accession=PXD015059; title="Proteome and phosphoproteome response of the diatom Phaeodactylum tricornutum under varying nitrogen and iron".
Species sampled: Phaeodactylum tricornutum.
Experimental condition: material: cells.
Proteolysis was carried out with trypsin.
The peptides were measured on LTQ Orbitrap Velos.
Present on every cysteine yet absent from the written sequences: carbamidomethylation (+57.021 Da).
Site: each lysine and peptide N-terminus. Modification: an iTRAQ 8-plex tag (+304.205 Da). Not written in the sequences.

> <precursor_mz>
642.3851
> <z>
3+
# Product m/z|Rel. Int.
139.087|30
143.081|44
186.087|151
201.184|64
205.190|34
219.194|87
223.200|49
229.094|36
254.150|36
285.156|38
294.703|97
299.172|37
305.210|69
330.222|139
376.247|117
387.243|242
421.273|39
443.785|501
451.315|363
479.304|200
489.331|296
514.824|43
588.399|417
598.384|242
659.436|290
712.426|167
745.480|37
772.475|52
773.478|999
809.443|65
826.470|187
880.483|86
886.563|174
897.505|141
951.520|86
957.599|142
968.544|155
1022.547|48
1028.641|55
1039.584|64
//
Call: ALVANLAAANNFK (firm)
Theoretical neutral mass: 1924.1356 Da
Error: -1.1 ppm
Explained intensity: 74%
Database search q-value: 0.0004
Protein match: Adenosine kinase (PHATRDRAFT_51242, B7GCE4)
Measured neutral mass: 1924.133 Da
Residues the ladder does not order: none
Ion assignments: y1 451.315, y2 598.384, y3 712.426, y4 826.470, y5 897.505, y6 968.544, y7 1039.584, b1 376.247, b2 489.331, b3 588.399, b4 659.436, b5 773.478, b6 886.563, b7 957.599, b8 1028.641, y4-NH3 809.443, y5-NH3 880.483, y6-NH3 951.520, y7-NH3 1022.547, a5 745.480, int. AA 143.081, int. AN 186.087, int. NN 229.094, int. VAN 285.156, int. ANL 299.172, cleaved tag 305.210